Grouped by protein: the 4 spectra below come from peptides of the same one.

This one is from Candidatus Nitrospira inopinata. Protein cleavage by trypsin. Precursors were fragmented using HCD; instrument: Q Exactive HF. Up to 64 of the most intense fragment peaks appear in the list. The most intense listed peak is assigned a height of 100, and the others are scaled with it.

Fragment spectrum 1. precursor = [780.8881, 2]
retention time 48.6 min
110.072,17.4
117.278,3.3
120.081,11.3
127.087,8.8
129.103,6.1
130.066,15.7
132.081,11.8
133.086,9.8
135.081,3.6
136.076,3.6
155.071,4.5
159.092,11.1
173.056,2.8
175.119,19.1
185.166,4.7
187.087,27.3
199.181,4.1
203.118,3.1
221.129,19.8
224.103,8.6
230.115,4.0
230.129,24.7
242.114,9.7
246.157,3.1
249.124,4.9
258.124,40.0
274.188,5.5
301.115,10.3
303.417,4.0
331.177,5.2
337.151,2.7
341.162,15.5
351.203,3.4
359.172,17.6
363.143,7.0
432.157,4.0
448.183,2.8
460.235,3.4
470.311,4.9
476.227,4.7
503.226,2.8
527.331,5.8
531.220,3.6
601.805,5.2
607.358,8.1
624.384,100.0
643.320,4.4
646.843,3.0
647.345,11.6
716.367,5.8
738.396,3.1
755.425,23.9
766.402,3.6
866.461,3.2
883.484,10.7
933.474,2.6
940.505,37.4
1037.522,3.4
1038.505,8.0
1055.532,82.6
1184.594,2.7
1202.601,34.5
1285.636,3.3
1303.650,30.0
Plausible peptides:
* AWTFN(deam)GQMPGPVVR [high, 99%]
Ions assigned: 624.384 = y6, 1055.532 = y10, 258.124 = b2, 940.505 = y9, 1202.601 = y11, 1303.650 = y12, 230.129 = a2, 755.425 = y7, 221.129 = int TF-CO, 175.119 = y1, 359.172 = b3, 341.162 = b3-H2O, 120.081 = F immonium, 159.092 = W immonium, 883.484 = y8, 301.115 = int N(deam)GQ, 607.358 = y6-NH3, 1038.505 = y10-NH3, 527.331 = y5, 274.188 = y2, 331.177 = a3, 601.805 = y11²⁺, 249.124 = int TF, 470.311 = y4, 643.320 = y12-H2O²⁺, 432.157 = int N(deam)GQM, 351.203 = int PGPV, 1285.636 = y12-H2O, 866.461 = y8-NH3, 738.396 = y7-NH3, 173.056 = int N(deam)G, 448.183 = int FN(deam)GQ

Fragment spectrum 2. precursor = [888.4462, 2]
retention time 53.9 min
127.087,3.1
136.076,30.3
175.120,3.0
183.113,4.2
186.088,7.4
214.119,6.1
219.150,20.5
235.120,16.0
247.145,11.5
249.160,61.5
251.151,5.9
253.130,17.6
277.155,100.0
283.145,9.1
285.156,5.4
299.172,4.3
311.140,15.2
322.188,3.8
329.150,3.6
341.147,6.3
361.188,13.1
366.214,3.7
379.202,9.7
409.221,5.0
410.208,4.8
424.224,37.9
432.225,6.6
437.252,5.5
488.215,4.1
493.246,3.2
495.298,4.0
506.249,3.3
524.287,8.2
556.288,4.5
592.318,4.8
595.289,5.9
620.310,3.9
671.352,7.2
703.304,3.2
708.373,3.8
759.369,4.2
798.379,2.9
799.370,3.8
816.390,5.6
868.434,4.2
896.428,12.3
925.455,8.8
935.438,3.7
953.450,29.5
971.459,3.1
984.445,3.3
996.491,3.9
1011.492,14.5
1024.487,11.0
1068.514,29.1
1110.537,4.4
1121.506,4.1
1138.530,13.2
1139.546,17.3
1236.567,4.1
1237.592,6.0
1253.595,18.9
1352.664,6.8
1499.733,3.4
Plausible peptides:
* IYFVNAGPNEFSALHP [high, 99%]
Ions assigned: 277.155 = b2, 249.160 = a2, 424.224 = b3, 136.076 = Y immonium, 1068.514 = y10, 219.150 = int FV-CO, 1253.595 = y12, 253.130 = y2, 1139.546 = y11, 235.120 = y2-H2O, 311.140 = int YF, 1011.492 = y9, 361.188 = int FVN, 896.428 = y8-H2O, 247.145 = int FV, 283.145 = int YF-CO, 524.287 = y5, 186.088 = int NA, 671.352 = y6, 1352.664 = y13, 432.225 = int FVNA, 341.147 = int PNE, 214.119 = int VN, 251.151 = int LH, 437.252 = y4, 285.156 = int VNA, 409.221 = int SALH, 410.208 = int YFV, 488.215 = int PNEF, 1236.567 = y12-NH3, 620.310 = b5-NH3, 708.373 = b6, 322.188 = int ALH, 366.214 = y3, 1499.733 = y14, 506.249 = y9²⁺

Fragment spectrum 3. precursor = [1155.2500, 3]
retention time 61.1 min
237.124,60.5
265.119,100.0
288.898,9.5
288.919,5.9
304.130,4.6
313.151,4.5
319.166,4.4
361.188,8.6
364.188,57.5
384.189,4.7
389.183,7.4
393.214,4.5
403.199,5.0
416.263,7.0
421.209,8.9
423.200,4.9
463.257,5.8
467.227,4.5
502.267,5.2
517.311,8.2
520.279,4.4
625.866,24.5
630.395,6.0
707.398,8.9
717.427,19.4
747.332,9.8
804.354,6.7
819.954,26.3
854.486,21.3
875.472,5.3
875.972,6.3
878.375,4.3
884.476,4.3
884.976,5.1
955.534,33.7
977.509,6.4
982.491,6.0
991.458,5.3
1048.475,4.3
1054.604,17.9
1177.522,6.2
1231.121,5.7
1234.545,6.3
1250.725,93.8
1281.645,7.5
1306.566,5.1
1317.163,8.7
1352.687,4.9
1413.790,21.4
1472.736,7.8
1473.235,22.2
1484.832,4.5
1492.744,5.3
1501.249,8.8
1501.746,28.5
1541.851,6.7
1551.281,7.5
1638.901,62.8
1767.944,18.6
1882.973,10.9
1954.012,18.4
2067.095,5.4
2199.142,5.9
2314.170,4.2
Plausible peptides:
* TYVVGPGSAATFDMIADEPGAYPVVTHSLTGALR [high, 99%]
Ions assigned: 265.119 = b2, 1250.725 = y12, 1638.901 = y16, 237.124 = a2, 364.188 = b3, 955.534 = y9, 1501.746 = y30²⁺ 13C, 819.954 = y16²⁺, 625.866 = y12²⁺, 1473.235 = y29²⁺ 13C, 1413.790 = y13, 854.486 = y8, 717.427 = y7, 1767.944 = y17, 1954.012 = y19, 1054.604 = y10, 1882.973 = y18, 707.398 = y13²⁺, 1501.249 = y30²⁺, 517.311 = y5, 1472.736 = y29²⁺, 389.183 = int PGAY, 416.263 = y4, 1541.851 = y15, 977.509 = y19²⁺, 875.972 = y17-H2O²⁺ 13C, 630.395 = y6, 463.257 = b4, 2067.095 = y20, 875.472 = y17-H2O²⁺, 1492.744 = y30-NH3²⁺, 502.267 = b5-H2O, 884.976 = y17²⁺ 13C, 384.189 = int PGSAA, 313.151 = int PGSA, 1484.832 = y14, 520.279 = b5, 884.476 = y17²⁺

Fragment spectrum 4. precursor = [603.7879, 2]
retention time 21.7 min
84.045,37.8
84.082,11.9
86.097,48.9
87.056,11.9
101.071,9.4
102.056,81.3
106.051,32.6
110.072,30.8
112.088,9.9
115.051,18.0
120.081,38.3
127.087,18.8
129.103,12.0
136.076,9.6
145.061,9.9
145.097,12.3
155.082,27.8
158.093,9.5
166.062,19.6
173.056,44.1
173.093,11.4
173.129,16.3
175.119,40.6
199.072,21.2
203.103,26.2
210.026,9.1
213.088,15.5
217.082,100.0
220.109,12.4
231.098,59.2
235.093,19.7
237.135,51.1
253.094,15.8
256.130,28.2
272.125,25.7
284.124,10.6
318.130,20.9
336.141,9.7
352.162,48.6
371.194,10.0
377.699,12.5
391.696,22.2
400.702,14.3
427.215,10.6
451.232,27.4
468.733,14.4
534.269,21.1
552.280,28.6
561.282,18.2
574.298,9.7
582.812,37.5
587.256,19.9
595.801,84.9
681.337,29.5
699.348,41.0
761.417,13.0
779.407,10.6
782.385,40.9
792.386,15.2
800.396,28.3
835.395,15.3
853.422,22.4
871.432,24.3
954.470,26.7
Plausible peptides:
* VHDVTFTATES [high, 99%]
Ions assigned: 217.082 = y2-H2O, 102.056 = E immonium, 231.098 = int TE, 237.135 = b2, 352.162 = b3, 699.348 = b6, 782.385 = b7-H2O, 120.081 = F immonium, 84.045 = E-H2O immonium, 106.051 = y1, 110.072 = H immonium, 681.337 = b6-H2O, 552.280 = b5, 800.396 = b7, 155.082 = int TA-H2O, 451.232 = b4, 954.470 = b9-H2O, 203.103 = int TE-CO, 871.432 = b8, 853.422 = b8-H2O, 391.696 = b7-H2O²⁺, 534.269 = b5-H2O, 318.130 = y3-H2O, 235.093 = y2, 253.094 = int HD, 213.088 = int TE-H2O, 400.702 = b7²⁺, 145.097 = int TA-CO, 173.093 = int TA, 427.215 = b8-H2O²⁺, 336.141 = y3

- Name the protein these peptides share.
  Copper-containing nitrite reductase (nirK, A0A0S4KZR4).

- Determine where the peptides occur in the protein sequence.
  VHDVTFTATES (33-43), AWTFNGQMPGPVVR (56-69), IYFVNAGPNEFSALHP (219-234), TYVVGPGSAATFDMIADEPGAYPVVTHSLTGALR (257-290).

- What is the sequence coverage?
  Covered residues: 75/317 (24%).